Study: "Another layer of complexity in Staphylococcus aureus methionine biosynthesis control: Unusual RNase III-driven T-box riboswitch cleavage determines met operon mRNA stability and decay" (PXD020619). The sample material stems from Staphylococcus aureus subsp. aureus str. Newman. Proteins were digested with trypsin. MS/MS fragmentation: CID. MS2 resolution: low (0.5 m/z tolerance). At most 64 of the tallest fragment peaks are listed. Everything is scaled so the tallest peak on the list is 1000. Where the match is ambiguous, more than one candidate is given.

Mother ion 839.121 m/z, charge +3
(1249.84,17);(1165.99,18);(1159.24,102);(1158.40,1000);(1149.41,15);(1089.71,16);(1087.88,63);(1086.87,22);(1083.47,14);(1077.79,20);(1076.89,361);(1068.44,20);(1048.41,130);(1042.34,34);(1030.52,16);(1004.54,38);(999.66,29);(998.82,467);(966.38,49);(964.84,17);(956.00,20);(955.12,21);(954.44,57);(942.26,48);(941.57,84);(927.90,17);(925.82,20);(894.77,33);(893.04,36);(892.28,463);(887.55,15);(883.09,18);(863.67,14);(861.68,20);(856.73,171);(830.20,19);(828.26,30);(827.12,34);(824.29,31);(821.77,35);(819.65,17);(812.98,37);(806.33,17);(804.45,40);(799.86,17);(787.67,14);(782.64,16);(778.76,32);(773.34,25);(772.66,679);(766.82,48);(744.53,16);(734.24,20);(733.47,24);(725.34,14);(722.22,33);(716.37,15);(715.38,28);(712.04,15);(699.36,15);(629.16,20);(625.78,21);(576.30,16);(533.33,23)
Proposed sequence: TVYGVNVAGVLWGIQAAHEQFKK [confident, 99%]
Calculated mass: 2514.3383 Da
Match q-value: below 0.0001
Protein: Diacetyl reductase [(S)-acetoin forming] (butA, P66775)
Neutral mass: 2514.341 Da
Order not shown by the fragments: T1-V2, N6-V7, G9-K23
Ion assignments: 533.33 = y(4)-NH3+ | 733.47 = b(7)+ | 772.66 = y(21)+++ | 804.45 = b(8)+ | 856.73 = y(15)++ | 892.28 = y(16)++ | 941.57 = y(17)++ or y(8)-NH3+ | 998.82 = y(18)++ | 1048.41 = y(19)++ | 1076.89 = y(20)++ | 1158.40 = y(21)++